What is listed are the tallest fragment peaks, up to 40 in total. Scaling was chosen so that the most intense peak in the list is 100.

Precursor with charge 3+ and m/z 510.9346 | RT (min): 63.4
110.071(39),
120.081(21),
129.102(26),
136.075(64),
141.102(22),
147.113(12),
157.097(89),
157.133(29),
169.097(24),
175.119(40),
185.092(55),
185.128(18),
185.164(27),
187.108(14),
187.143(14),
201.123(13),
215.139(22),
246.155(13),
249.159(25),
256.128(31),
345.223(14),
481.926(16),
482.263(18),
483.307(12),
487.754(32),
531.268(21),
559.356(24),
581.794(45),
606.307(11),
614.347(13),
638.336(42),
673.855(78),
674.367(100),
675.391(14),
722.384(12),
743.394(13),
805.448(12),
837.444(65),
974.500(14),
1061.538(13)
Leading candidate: SPALTSHYDTLVAR
Estimated probability: 99%
PTMs: none
Molecular formula: C67H107N19O22
Precursor error: -1.2 ppm
Bond coverage: 11 of 13
Precursor neutral mass: 1529.782 Da
Ion assignments: y1 = 175.119, y2 = 246.155, y3 = 345.223, y5 = 559.356, y7 = 837.444, y8 = 974.500, y8++ = 487.754, y9 = 1061.538, y9++ = 531.268, y10++ = 581.794, y11++ = 638.336, y12++ = 673.855, y13++ = 722.384, y13+++ = 481.926, b2 = 185.092, b3 = 256.128, a2 = 157.097, internal PA-CO = 141.102, internal AL-CO = 157.133, internal PA = 169.097, internal AL = 185.128, internal LT-CO = 187.143, internal LT = 215.139, immonium H = 110.071, immonium Y = 136.075, y13+++ isotope = 482.263

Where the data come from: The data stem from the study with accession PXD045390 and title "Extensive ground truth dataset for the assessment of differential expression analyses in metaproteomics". The digestion used trypsin. Note that the data were acquired on Orbitrap Exploris 480 with HCD fragmentation.